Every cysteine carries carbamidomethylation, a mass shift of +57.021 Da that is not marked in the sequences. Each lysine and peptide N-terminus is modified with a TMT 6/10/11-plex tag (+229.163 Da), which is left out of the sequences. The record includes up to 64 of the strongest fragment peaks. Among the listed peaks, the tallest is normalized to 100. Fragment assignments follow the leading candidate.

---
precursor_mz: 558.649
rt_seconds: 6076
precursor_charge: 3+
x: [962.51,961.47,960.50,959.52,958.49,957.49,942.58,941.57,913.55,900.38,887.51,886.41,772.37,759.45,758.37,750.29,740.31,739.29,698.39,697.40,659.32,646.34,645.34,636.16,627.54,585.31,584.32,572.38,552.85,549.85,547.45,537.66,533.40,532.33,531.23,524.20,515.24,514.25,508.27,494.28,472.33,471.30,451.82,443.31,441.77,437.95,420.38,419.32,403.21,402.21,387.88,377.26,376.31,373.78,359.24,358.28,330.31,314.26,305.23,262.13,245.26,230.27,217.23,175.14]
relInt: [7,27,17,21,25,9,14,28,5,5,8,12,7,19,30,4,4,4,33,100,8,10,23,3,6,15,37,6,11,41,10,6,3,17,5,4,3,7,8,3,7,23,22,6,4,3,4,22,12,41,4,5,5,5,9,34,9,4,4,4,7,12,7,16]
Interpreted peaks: y1 +R = 175.14, y4 +QLD = 531.23, y5 +Q = 659.32, y5 2+ = 330.31, y6 +L = 772.37, y7 +Q = 900.38, y8 2+ +F = 524.20, b3 2+ +FHL = 314.26, b4 2+ +F = 387.88, b5 2+ +Q = 451.82, b6 2+ +L = 508.27, precursor-H2O 3+ = 552.85
Suggested sequence: FHLFQLQQLDR, probability 0.90
Modified residues: only the fixed ones; Formula: C75[13C]4H121N20[15N]O19; Matched intensity: 12%; Bonds covered: 6 of 10; Taxon: Mus musculus; Residues the ladder does not order: F1-L3, Q8-D10

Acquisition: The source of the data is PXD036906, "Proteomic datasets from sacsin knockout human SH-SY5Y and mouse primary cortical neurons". Organism(s): Mus musculus. The digest was prepared with trypsin. MS/MS fragmentation: CID. Low-resolution MS/MS; allow 0.5 m/z on fragment masses.